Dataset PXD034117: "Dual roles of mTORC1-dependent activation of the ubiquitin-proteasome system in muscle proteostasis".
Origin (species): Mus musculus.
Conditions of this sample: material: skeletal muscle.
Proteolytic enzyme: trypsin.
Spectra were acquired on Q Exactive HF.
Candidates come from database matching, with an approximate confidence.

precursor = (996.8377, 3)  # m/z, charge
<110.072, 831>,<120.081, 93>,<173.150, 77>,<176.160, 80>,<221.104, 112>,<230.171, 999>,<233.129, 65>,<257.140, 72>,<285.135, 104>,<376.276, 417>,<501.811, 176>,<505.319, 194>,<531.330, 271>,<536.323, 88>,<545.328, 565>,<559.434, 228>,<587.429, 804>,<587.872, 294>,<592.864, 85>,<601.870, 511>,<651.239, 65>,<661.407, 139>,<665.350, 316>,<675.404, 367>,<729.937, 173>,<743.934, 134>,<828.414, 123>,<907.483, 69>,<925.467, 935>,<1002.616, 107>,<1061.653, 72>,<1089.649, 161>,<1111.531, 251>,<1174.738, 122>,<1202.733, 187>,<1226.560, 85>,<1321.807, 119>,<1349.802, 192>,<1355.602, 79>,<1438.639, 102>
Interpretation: (tmt)-K(tmt)PFGNSLFHM(ox)EDGEPYC(cam)EK(tmt) (99%)
Mods: a TMT 6/10/11-plex tag on the N-terminus, a TMT 6/10/11-plex tag on K1, oxidation on M10, carbamidomethylation on C17 and a TMT 6/10/11-plex tag on K19
Explained intensity: 86%
Backbone bonds with an ion: 14 of 18
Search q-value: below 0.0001
Organism: Mus musculus
Neutral mass: 2987.491 Da
Explained peaks: 110.072 imm(H); 120.081 imm(F); 230.171 cleaved tag; 257.140 int(FH-28); 285.135 int(FH); 376.276 y1; 501.811 b5(2+); 505.319 y2; 536.323 b6-18(2+); 545.328 b6(2+); 559.434 a1; 587.429 b1; 592.864 b7-18(2+); 601.870 b7(2+); 665.350 y3; 675.404 b8(2+); 743.934 b9(2+); 828.414 y4; 925.467 y5; 1002.616 b5; 1061.653 a6; 1089.649 b6; 1111.531 y7; 1174.738 a7; 1202.733 b7; 1226.560 y8; 1321.807 a8; 1349.802 b8; 1355.602 y9; 1438.639 y10-64